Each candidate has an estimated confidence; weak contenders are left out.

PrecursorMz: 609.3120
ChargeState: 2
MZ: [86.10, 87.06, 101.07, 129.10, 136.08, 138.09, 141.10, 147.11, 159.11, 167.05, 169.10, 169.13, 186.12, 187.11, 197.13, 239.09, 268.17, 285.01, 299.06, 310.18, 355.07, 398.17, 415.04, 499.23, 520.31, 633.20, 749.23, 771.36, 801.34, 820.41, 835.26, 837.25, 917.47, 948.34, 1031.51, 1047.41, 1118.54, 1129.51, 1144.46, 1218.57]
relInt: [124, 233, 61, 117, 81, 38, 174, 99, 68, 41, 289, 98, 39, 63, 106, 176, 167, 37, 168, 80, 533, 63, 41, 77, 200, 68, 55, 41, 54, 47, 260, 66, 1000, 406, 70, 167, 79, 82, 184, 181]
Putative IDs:
1. VSNPD(cam)QPIYK	moderate
Peaks accounted for: y(7) = 917.47, b(2)-H2O = 169.10, immonium N = 87.06, y(4) = 520.31, immonium L/I = 86.10, y(1)-H2O = 129.10, y(1) = 147.11, immonium Y = 136.08, y(2) = 310.18, y(9) = 1118.54, y(8) = 1031.51, a(2) = 159.11, b(2) = 187.11, int(PD(cam)Q) = 398.17, immonium Q = 101.07, y(6) = 820.41

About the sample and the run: Derived from Flavobacterium johnsoniae. The sample: strain: CJ1827 (streptomycin-resistant derivative of ATCC 17061); material: cell lysate; medium: Casitone Yeast Extract (CYE); extract: anti-GFP co-immunoprecipitation after DSSO cross-linking. The proteins were cleaved with trypsin. The measurements were made on Q Exactive Plus. Fragment peaks have been charge-reduced to 1+ wherever their charge could be determined.